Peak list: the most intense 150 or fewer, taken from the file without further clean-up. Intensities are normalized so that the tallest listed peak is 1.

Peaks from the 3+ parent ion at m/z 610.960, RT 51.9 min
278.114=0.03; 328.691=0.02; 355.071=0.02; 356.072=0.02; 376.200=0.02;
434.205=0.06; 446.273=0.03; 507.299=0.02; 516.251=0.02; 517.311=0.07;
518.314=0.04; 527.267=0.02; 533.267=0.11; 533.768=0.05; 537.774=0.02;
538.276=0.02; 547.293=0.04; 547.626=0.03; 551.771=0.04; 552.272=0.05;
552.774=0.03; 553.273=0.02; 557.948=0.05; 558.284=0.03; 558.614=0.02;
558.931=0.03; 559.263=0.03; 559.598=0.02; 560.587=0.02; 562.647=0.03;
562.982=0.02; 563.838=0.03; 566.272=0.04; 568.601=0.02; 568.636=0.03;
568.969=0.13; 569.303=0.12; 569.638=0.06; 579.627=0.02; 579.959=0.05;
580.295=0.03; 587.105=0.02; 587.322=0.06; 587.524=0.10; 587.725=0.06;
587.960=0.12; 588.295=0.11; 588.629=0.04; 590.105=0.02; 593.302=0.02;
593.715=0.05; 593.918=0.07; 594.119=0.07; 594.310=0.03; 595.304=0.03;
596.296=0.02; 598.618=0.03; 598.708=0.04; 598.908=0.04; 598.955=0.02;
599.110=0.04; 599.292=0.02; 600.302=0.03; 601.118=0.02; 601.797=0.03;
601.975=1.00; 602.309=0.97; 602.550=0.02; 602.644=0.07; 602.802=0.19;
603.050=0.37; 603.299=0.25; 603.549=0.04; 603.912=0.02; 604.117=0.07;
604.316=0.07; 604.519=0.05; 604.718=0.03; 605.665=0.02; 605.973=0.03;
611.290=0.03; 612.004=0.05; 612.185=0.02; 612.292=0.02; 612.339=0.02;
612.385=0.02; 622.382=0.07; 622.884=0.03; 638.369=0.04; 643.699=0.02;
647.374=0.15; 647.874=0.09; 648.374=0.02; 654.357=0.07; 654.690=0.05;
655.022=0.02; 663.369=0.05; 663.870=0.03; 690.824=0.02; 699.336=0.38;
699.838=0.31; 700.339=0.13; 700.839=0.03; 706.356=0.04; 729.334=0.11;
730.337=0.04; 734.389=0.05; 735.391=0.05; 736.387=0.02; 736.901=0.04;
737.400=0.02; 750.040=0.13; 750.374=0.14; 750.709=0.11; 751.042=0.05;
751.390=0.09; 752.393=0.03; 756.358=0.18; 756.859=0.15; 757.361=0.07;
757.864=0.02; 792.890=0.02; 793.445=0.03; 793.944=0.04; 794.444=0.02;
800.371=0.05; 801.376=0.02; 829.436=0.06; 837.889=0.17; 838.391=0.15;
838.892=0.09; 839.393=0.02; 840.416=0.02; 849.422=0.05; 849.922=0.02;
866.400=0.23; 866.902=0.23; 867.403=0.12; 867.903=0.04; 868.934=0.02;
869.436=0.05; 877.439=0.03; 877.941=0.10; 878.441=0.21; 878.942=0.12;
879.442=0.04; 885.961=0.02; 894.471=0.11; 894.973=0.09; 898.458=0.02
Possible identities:
* VGYNPYSHLAYNNYR - almost certain
Mods: none
Explained intensity: 26%
From protein: SWI/SNF-related matrix-associated actin-dependent regulator of chromatin subfamily E member 1 (Smarce1, O54941)
Position in protein: 26-40
Precursor neutral mass: 1829.858 Da
Termini: one end was not made by the enzyme
Explained peaks:
mz,ion
434.205,b4
516.251,b9^2+
551.771,b10^2+
552.272,b10^2+ iso1
552.774,b10^2+ iso2
553.273,b10^2+ iso3
558.931,y13^3+
559.263,y13^3+ iso1
559.598,y13^3+ iso2
566.272,y4
690.824,y11-17^2+
699.336,y11^2+
699.838,y11^2+ iso1
700.339,y11^2+ iso2
700.839,y11^2+ iso3
729.334,y5
730.337,y5 iso1
756.358,y12^2+
756.859,y12^2+ iso1
757.361,y12^2+ iso2
757.864,y12^2+ iso3
800.371,y6
801.376,y6 iso1
837.889,y13^2+
838.391,y13^2+ iso1
838.892,y13^2+ iso2
839.393,y13^2+ iso3
866.400,y14^2+
866.902,y14^2+ iso1
867.403,y14^2+ iso2
867.903,y14^2+ iso3

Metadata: Organism: Mus musculus. Sample conditions: strain: mouse embryonic stem cells; material: nuclear extract; treatment: DSSO cross-linking; extract: anti-ARID1A immunoprecipitation, high-pH reversed-phase fractionated. Proteolytic enzyme: trypsin. Fragment spectra were generated by CID and measured on Orbitrap Fusion Lumos.